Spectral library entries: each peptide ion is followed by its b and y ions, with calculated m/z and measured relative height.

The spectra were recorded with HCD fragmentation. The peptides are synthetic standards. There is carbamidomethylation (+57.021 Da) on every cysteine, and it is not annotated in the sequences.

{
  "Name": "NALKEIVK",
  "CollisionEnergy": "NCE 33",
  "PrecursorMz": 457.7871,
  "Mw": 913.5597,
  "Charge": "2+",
  "Mz": [147.113,186.087,246.181,299.171,308.705,335.200,359.265,365.247,400.766,427.266,488.308,556.309,616.403,669.393,729.487,768.461,800.524],
  "i": [1.000,0.610,0.310,0.330,0.040,0.010,0.200,0.170,0.560,0.080,0.420,0.360,0.780,0.330,0.820,0.070,0.230],
  "label": ["y1","b2","y2","b3","y5^2","b6^2","y3","y6^2","y7^2","b4","y4","b5","y5","b6","y6","b7","y7"]
}

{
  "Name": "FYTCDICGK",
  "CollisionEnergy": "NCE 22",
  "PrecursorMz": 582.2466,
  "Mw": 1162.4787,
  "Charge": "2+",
  "Mz": [147.113,204.134,311.139,364.165,412.187,427.181,477.249,508.712,592.276,752.307,853.354,1016.418],
  "i": [0.010,0.050,0.370,0.070,0.080,0.170,0.040,0.110,0.050,0.230,1.000,0.100],
  "label": ["y1","y2","b2","y3","b3","y7^2","y4","y8^2","y5","y6","y7","y8"]
}

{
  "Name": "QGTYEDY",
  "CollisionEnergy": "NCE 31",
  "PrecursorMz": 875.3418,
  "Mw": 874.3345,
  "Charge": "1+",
  "Mz": [182.081,186.087,287.135,297.108,579.241,589.214,694.268],
  "i": [0.609,0.578,1.000,0.453,0.125,0.125,0.391],
  "label": ["y1","b2","b3","y2","b5","y4","b6"]
}

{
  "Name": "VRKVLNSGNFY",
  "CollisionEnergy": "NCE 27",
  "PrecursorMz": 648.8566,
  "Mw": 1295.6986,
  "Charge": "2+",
  "Mz": [182.081,329.150,427.764,483.340,484.785,500.214,558.320,596.424,599.322,710.467,797.499,854.521,968.564,1115.632],
  "i": [0.830,0.820,0.090,0.220,0.820,0.100,1.000,0.330,0.080,0.350,0.100,0.300,0.940,0.130],
  "label": ["y1","y2","b8^2","b4","b9^2","y4","b10^2","b5","y10^2","b6","b7","b8","b9","b10"]
}

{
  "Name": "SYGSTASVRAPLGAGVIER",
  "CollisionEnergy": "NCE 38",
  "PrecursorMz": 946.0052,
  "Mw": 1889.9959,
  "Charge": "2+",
  "Mz": [175.119,251.103,304.162,308.124,395.156,417.246,516.314,569.838,573.336,619.372,644.373,662.888,688.352,698.407,701.394,792.447,820.958,909.442,911.531,980.480,982.568,1318.675,1375.696,1474.765,1716.891],
  "i": [1.000,0.230,0.090,0.190,0.040,0.100,0.020,0.040,0.090,0.040,0.040,0.030,0.050,0.090,0.180,0.030,0.030,0.240,0.840,0.070,0.610,0.030,0.110,0.080,0.040],
  "label": ["y1","b2","y2","b3","b4","y3","y4","y11^2","y5","y12^2","y6","y13^2","b15^2","y14^2","y7","y16^2","y17^2","b9","y9","b10","y10","b14","b15","b16","b18"]
}

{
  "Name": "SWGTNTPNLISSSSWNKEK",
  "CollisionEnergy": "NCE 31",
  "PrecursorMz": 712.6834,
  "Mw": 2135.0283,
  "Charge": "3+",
  "Mz": [147.113,274.119,276.155,331.140,404.250,432.188,483.238,518.293,526.754,639.838,647.278,696.859,704.373,745.386,791.405,795.910,852.931,858.374,878.437,903.455,931.966,965.469,971.458,1052.501,1165.585,1278.669,1392.712,1489.765],
  "i": [0.120,0.840,0.070,0.100,0.060,0.040,0.030,0.100,0.060,0.030,0.050,0.030,0.130,0.780,0.130,0.320,0.110,0.050,0.160,0.140,1.000,0.170,0.030,0.950,0.330,0.070,0.080,0.400],
  "label": ["y1","b2","y2","b3","y3","b4","y8^2","y4","y9^2","y11^2","b6","y12^2","y5","y13^2","y6","y14^2","y15^2","b8","y7","y16^2","y17^2","y8","b9","y9","y10","y11","y12","y13"]
}